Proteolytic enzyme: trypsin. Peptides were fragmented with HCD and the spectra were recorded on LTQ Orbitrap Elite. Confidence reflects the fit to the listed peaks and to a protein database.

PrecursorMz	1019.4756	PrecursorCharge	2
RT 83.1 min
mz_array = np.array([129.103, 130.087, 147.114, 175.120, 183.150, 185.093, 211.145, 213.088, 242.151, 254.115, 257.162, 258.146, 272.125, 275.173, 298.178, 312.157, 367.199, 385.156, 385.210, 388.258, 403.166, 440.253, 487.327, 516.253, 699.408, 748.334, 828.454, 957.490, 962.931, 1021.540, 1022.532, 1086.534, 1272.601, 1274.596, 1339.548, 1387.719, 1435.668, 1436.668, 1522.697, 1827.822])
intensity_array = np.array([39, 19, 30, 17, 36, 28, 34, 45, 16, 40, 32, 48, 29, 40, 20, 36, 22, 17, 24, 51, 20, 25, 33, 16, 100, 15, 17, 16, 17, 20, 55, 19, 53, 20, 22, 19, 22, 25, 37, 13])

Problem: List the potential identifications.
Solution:
1. LPSSMSYGEEEEPDVLQK (0.99)

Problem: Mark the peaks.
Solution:
y1-H2O	129.103
y1-NH3	130.087
y1	147.114
a2	183.150
internal PS	185.093
b2	211.145
internal PD	213.088
internal LQ	242.151
internal PSS-H2O	254.115
y2-H2O	257.162
y2-NH3	258.146
internal PSS	272.125
y2	275.173
b3	298.178
internal PDV	312.157
b4-H2O	367.199
b4	385.210
y3	388.258
internal PSSM	403.166
y4	487.327
b5	516.253
y6	699.408
b7-H2O	748.334
y7	828.454
y8	957.490
y17^2	962.931
y9	1086.534
y11	1272.601
b12	1339.548
y12	1435.668
y12 isotope	1436.668
y13	1522.697

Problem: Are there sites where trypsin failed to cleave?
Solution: It has none.

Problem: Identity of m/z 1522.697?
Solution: The ion y13 gives the peak at m/z 1522.697; it corresponds to the last 13 residues (SYGEEEEPDVLQK), charge 1+.

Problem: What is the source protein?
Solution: Respiratory supercomplex factor 1, mitochondrial (RCF1, Q59N74), residues 5 to 22.

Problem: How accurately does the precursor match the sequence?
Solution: The m/z calculates to 1019.4697, so the error is +5.8 ppm.